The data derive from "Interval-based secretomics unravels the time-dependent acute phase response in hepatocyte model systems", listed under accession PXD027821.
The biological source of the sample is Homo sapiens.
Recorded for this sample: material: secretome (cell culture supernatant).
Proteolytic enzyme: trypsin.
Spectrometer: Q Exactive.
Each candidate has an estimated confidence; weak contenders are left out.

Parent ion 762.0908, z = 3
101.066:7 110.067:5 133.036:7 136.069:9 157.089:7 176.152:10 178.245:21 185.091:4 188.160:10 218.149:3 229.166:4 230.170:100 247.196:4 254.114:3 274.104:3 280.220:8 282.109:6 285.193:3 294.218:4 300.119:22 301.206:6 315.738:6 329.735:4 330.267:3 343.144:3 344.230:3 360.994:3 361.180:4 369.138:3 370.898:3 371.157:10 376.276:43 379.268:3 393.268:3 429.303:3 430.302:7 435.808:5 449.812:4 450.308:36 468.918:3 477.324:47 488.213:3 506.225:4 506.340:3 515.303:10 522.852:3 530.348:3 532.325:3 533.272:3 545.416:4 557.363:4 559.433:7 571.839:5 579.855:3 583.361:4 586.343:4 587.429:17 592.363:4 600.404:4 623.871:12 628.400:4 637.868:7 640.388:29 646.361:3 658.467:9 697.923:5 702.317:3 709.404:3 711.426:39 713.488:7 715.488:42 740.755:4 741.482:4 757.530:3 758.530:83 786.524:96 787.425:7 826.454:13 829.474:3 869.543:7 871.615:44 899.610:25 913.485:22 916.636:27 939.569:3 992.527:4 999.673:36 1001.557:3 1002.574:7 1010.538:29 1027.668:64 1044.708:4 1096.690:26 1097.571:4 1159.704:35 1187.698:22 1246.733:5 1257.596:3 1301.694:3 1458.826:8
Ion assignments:
m/z 376.276: y1 +K[TMT6plex]
m/z 477.324: y2 +T
m/z 640.388: y3 +Y
m/z 711.426: y4 +A
m/z 826.454: y5 +D
m/z 913.485: y6 +S
m/z 1010.538: y7 +P
m/z 1097.571: y8 +S
m/z 1257.596: y9 +C[Carbamidomethyl]
m/z 587.429: b1 +[TMT6plex]-K[TMT6plex]
m/z 294.218: b1++
m/z 658.467: b2 +A
m/z 329.735: b2++
m/z 715.488: b3 +G
m/z 786.524: b4 +A
m/z 899.610: b5 +L
m/z 450.308: b5++
m/z 1027.668: b6 +Q
m/z 1187.698: b7 +C[Carbamidomethyl]
m/z 637.868: b8++ +S
m/z 1458.826: b10 +PS
m/z 787.425: b11++ +D
m/z 992.527: y7-H2O
m/z 559.433: a1
m/z 758.530: a4
m/z 871.615: a5
m/z 999.673: a6
m/z 1159.704: a7
m/z 185.091: int. SP
m/z 274.104: int. SDA
m/z 282.109: int. PSD-H2O
m/z 300.119: int. PSD
m/z 371.157: int. PSDA
m/z 230.170: tag ion
Possible sequences:
1. [TMT6plex]-K[TMT6plex]AGALQC[Carbamidomethyl]SPSDAYTK[TMT6plex] (almost certain)
Mods: a TMT 6/10/11-plex tag on the N-terminus, a TMT 6/10/11-plex tag on K1, carbamidomethylation on C7 and a TMT 6/10/11-plex tag on K15; Calculated mass: 2283.2502 Da; Precursor error: +0.2 ppm; Matched intensity: 72%; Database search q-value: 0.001; Source protein: Talin-1 (TLN1, Q9Y490); Residues: 1933-1947